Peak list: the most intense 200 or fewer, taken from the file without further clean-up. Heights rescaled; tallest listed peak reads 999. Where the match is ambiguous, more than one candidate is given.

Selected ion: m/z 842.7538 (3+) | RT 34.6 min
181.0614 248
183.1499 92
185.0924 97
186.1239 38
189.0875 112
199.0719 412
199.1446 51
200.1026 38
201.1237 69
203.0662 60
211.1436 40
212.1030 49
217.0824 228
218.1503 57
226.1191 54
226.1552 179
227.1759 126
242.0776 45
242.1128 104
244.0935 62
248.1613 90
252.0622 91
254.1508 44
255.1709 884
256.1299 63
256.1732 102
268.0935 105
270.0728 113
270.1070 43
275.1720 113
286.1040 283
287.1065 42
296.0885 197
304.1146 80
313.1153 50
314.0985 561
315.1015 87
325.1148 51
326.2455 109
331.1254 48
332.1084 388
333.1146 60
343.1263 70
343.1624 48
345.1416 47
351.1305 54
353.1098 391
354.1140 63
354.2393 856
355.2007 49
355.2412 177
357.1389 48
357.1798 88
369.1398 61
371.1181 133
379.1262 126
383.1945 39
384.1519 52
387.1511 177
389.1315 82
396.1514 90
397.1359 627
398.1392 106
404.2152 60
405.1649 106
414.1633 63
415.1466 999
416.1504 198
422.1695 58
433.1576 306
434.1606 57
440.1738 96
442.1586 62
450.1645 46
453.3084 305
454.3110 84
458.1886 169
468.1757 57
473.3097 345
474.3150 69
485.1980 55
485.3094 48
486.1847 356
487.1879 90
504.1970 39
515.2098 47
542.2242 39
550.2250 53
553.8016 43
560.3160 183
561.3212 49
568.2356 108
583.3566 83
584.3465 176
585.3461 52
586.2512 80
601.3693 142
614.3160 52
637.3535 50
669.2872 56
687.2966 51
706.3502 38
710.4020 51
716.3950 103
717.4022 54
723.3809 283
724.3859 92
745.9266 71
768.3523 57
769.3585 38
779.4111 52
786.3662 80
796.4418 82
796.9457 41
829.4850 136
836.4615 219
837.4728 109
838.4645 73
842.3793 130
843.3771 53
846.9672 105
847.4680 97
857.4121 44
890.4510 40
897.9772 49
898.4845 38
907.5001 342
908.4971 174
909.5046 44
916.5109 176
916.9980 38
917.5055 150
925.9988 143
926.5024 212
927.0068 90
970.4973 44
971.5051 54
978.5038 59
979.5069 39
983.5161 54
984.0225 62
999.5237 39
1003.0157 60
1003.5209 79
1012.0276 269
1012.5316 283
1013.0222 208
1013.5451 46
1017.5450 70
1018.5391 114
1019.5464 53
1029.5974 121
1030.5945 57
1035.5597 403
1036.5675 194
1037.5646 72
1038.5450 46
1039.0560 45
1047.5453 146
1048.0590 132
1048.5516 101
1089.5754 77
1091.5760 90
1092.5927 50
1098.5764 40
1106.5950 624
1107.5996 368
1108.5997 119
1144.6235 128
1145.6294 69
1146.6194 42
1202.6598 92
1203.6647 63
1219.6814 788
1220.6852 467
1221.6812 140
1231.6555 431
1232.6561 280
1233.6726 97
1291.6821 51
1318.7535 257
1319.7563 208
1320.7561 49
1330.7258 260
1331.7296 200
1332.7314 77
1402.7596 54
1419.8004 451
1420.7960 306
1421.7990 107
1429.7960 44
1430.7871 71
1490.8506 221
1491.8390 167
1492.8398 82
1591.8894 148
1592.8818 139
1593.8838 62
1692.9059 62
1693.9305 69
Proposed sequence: (+27.99)-TSDTAGDGTTTATVLAQAIYREGAK
ID confidence: high
PTMs: formylation on the N-terminus | Theoretical neutral mass: 2525.2245 Da | Mass error: +5.9 ppm | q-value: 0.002 | Protein match: Chaperonin GroEL (groEL, A0A0K2G9S5) | Protein positions: 80-104 | Observed mass: 2525.240 Da | Residues whose order the peaks leave open: T1-S2, G8-T9, A24-K25
Interpreted peaks: 189.0875 a2, 199.0719 b2-H2O, 200.1026 internal-AQ, 201.1237 y2-NH3, 203.0662 internal-SD, 217.0824 b2, 218.1503 y2, 244.0935 internal-AGD, 275.1720 y3, 304.1146 a3, 314.0985 b3-H2O, 315.1015 b3-H2O 13C, 331.1254 internal-GDGT, 332.1084 b3, 333.1146 b3 13C, 345.1416 internal-DTAG, 404.2152 y4, 405.1649 a4, 415.1466 b4-H2O, 416.1504 b4-H2O 13C, 433.1576 b4, 434.1606 b4 13C, 486.1847 b5-H2O, 487.1879 b5-H2O 13C, 504.1970 b5, 553.8016 y10²⁺, 560.3160 y5, 561.3212 y5 13C, 706.3502 y6-NH3, 710.4020 y13²⁺, 723.3809 y6, 724.3859 y6 13C, 745.9266 y14²⁺, 796.4418 y15²⁺, 796.9457 y15²⁺ 13C, 836.4615 y7, 838.4645 y16-NH3²⁺, 846.9672 y16²⁺, 847.4680 y16²⁺ 13C, 907.5001 y8, 908.4971 y8 13C, 909.5046 y8 13C2, 916.9980 y18-H2O²⁺, 925.9988 y18²⁺, 926.5024 y18²⁺ 13C, 927.0068 y18²⁺ 13C2, 983.5161 y19²⁺, 984.0225 y19²⁺ 13C, 1003.0157 y20-H2O²⁺, 1003.5209 y20-H2O²⁺ 13C, 1012.0276 y20²⁺, 1012.5316 y20²⁺ 13C, 1017.5450 y9-H2O, 1018.5391 y9-NH3, 1019.5464 y9-NH3 13C, 1035.5597 y9, 1036.5675 y9 13C, 1037.5646 y9 13C2, 1038.5450 y21-H2O²⁺, 1039.0560 y21-H2O²⁺ 13C, 1047.5453 y21²⁺, 1089.5754 y10-NH3, 1106.5950 y10, 1107.5996 y10 13C, 1108.5997 y10 13C2, 1202.6598 y11-NH3, 1203.6647 y11-NH3 13C, 1219.6814 y11, 1220.6852 y11 13C, 1221.6812 y11 13C2, 1318.7535 y12, 1319.7563 y12 13C, 1320.7561 y12 13C2, 1402.7596 y13-NH3, 1419.8004 y13, 1420.7960 y13 13C, 1421.7990 y13 13C2, 1490.8506 y14, 1591.8894 y15, 1592.8818 y15 13C, 1593.8838 y15 13C2

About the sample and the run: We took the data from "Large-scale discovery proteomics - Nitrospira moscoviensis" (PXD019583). The sample was prepared from Nitrospira moscoviensis. The sample: strain: M-1; genome: NZ_CP011801.1; material: cells; medium: NOB mineral salts medium with nitrite; setting: membrane bioreactor, steady state; extract: membrane protein fraction (DDM solubilised). Cleavage enzyme: trypsin. Which instrument? Q Exactive.